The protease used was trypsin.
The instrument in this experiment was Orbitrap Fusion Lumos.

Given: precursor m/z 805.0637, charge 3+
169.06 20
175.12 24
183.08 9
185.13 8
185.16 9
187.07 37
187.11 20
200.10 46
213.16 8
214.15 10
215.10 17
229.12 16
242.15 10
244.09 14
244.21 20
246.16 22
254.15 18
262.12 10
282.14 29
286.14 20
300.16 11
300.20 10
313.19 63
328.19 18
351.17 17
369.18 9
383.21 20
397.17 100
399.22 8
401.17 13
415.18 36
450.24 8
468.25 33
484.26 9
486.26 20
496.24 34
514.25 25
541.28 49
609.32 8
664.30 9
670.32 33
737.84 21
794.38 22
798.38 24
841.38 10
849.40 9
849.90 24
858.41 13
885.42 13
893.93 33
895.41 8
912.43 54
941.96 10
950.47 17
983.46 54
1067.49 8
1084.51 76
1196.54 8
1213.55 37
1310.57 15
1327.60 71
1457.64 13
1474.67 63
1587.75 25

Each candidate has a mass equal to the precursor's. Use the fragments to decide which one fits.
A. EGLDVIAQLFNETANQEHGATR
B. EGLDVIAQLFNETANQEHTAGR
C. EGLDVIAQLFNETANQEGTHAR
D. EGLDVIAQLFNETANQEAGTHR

C (EGLDVIAQLFNETANQEGTHAR). b and y ions matched: 21 for A, 21 for B, 24 for C and 21 for D.

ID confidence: 0.99
Peak annotations:
397.17 b4-H2O
1084.51 y10
1327.60 y12
313.19 internal IAQ
1474.67 y13
983.46 y9
912.43 y8
541.28 y5
200.10 internal AQ
187.07 b2
1213.55 y11
415.18 b4
496.24 b5-H2O
670.32 y6
893.93 y16++
282.14 b3-H2O
514.25 b5
1587.75 y14
798.38 y7
175.12 y1
849.90 y15-NH3++
246.16 y2
794.38 y14++
737.84 y13++
383.21 y3
169.06 b2-H2O
486.26 a5
187.11 internal DV-CO
286.14 internal GLD
328.19 internal LDV
215.10 internal DV
950.47 y17++
229.12 internal LD
1310.57 y12-NH3
244.09 internal NE
858.41 y15++
1457.64 y13-NH3
885.42 y16-NH3++
300.16 b3
242.15 internal QL
214.15 internal QL-CO
941.96 y17-NH3++
262.12 internal FN
484.26 y4
664.30 y12++
849.40 y15-H2O++
185.16 internal VI-CO
399.22 internal DVIA
609.32 b6-H2O
1067.49 y10-NH3
1196.54 y11-NH3
213.16 internal VI
895.41 y8-NH3
185.13 internal IA